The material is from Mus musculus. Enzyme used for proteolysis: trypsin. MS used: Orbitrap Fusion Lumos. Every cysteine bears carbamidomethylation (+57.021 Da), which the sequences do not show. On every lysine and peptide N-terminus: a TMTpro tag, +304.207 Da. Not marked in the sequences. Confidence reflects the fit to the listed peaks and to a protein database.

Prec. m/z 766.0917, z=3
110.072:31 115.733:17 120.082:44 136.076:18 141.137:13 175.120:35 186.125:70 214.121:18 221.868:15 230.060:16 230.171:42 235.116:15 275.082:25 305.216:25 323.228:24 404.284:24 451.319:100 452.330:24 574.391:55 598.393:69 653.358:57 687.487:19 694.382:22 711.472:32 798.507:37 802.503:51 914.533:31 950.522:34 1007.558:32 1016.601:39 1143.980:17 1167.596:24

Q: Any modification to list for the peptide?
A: No reportable modification.

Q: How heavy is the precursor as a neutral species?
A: (m/z − 1.00728) × 3 = 2295.253 Da.

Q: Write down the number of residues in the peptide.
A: Residues: 18.

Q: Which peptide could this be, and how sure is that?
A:
  VGILDVDLCGPSIPHMLR 0.99

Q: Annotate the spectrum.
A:
- 110.07: H immonium
- 175.12: y1
- 305.22: tag ion
- 404.28: b1
- 574.39: b3
- 653.36: y5
- 802.50: b5
- 950.52: y8
- 1007.56: y9
- 1016.60: b7

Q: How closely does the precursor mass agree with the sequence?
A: A theoretical m/z of 766.0874 puts the error at +5.6 ppm.